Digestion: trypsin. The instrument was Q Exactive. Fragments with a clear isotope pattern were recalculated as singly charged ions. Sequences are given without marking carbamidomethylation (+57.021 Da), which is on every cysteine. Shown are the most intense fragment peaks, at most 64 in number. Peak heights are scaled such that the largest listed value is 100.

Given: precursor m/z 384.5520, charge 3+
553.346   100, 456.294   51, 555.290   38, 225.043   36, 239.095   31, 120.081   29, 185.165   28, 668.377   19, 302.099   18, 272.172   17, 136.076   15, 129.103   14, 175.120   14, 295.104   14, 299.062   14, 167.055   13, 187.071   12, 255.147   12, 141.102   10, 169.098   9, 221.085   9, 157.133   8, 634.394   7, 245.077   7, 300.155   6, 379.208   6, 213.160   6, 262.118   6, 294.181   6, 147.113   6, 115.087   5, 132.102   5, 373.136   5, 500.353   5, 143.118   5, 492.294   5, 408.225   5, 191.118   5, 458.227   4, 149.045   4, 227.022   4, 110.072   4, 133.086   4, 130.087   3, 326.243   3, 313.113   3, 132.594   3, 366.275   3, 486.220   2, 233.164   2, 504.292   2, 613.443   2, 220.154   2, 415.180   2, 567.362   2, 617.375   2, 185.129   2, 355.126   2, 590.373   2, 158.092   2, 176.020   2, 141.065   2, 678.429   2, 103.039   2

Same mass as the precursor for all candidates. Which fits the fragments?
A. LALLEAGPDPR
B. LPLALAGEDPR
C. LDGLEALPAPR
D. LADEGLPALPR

Candidate D, LADEGLPALPR.

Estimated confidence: 99%
Ion assignments: 553.346 [y(5)], 456.294 [y(4)], 302.099 [DEG internal], 272.172 [y(2)], 175.120 [y(1)], 255.147 [y(2)-NH3], 157.133 [a(2)], 300.155 [b(3)], 373.136 [ADEG internal], 458.227 [a(5)], 486.220 [b(5)], 185.129 [b(2)], 158.092 [y(1)-NH3]